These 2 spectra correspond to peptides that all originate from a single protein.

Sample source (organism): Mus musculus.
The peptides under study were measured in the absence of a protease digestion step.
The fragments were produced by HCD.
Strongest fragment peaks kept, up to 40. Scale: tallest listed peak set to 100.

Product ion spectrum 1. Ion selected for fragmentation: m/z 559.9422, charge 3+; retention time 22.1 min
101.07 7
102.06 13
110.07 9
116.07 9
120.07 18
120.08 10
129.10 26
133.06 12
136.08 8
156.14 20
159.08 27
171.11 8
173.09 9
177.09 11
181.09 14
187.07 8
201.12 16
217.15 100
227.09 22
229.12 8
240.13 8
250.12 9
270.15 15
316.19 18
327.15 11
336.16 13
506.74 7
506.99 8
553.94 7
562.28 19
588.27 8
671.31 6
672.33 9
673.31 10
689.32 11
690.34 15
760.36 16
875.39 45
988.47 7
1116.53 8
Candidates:
1. DTRNTTADLQKAGEGT, 99%
Labelled peaks: {"120.07": "y1", "177.09": "y2", "562.28": "y6", "690.34": "y7", "588.27": "b5", "689.32": "b6", "760.36": "b7", "875.39": "b8", "988.47": "b9", "1116.53": "b10", "102.06": "y1-H2O", "159.08": "y2-H2O", "672.33": "y7-H2O", "673.31": "y7-NH3", "671.31": "b6-H2O", "336.16": "b6-H2O 2+", "553.94": "prec-H2O 3+", "173.09": "int. TA", "187.07": "int. AD", "201.12": "int. DL-CO", "229.12": "int. DL", "101.07": "imm. Q"}

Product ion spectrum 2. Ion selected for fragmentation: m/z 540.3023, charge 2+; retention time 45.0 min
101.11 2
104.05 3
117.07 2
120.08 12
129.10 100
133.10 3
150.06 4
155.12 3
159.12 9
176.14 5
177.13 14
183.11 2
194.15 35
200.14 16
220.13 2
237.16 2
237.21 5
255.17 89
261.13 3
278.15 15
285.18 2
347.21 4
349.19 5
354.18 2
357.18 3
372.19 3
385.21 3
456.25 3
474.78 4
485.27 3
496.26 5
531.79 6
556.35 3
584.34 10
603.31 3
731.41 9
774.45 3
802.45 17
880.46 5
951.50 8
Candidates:
1. KAGDLVFAKM, 99%
Labelled peaks: {"150.06": "y1", "278.15": "y2", "349.19": "y3", "496.26": "y4", "880.46": "y8", "951.50": "y9", "200.14": "b2", "372.19": "b4", "485.27": "b5", "584.34": "b6", "731.41": "b7", "802.45": "b8", "261.13": "y2-NH3", "183.11": "b2-NH3", "354.18": "b4-H2O", "101.11": "a1", "556.35": "a6", "774.45": "a8", "531.79": "prec-NH3 2+", "347.21": "int. FAK", "357.18": "int. AGDL", "385.21": "int. GDLV", "104.05": "imm. M", "120.08": "imm. F"}

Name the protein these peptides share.
Hepatoma-derived growth factor-related protein 3 (Hdgfl3, Q9JMG7).

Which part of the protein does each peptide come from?
KAGDLVFAKM (10-19), DTRNTTADLQKAGEGT (187-202).

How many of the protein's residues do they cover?
26 of 202 amino acid residues (13%).